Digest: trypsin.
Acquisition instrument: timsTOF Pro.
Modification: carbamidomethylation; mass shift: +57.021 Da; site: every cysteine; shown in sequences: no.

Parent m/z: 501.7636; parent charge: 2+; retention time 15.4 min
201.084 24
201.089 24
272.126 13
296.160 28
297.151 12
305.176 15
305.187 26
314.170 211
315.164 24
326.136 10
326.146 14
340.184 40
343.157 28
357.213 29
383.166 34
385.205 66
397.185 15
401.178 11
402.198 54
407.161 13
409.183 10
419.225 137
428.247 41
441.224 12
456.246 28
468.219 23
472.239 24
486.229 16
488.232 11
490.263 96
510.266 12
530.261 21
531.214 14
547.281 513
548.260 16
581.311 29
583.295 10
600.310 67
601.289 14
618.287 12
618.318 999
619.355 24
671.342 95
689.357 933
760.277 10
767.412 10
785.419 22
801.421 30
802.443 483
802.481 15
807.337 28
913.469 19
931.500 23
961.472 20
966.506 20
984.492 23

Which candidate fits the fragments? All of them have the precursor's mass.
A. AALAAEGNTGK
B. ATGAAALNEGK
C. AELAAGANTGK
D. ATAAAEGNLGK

Which one? C, AELAAGANTGK.

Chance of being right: 99%
What each peak is: 618.318 y7, 689.357 y8, 547.281 y6, 802.443 y9, 314.170 b3, 419.225 y4, 490.263 y5, 671.342 y8-H2O, 600.310 y7-H2O, 385.205 b4, 402.198 y4-NH3, 357.213 a4, 456.246 b5, 296.160 b3-H2O, 305.187 y3, 201.089 b2, 931.500 y10, 785.419 y9-NH3, 530.261 y6-NH3, 913.469 y10-H2O, 601.289 y7-NH3